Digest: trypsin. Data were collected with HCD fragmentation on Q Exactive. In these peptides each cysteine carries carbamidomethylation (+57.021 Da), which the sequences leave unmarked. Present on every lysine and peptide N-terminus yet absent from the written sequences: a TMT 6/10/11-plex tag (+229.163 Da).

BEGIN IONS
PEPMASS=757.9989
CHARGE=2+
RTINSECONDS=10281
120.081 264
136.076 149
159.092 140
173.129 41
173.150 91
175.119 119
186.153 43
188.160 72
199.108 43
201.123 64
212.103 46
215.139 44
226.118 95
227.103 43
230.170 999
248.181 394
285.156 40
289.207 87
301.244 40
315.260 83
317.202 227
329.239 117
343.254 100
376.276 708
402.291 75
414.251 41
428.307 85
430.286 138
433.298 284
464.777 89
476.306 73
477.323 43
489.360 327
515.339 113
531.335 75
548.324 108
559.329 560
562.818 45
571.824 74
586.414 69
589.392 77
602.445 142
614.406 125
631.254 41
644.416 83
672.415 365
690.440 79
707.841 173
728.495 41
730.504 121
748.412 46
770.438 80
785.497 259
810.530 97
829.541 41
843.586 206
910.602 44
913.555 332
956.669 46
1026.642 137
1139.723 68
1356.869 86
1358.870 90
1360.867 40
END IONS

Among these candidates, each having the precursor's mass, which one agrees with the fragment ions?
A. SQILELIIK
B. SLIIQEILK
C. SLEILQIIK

SLEILQIIK, labeled C. The b and y ion matches total 7 for A, 8 for B and 14 for C.

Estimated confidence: 99%
Matched peaks:
y1: 376.28
y2: 489.36
y3: 602.45
y4: 730.50
y5: 843.59
y6: 956.67
b1: 317.20
b2: 430.29
b3: 559.33
b4: 672.42
b5: 785.50
b6: 913.56
b7: 1026.64
b8: 1139.72
a1: 289.21
a2: 402.29
a3: 531.34
a4: 644.42
cleaved tag: 230.17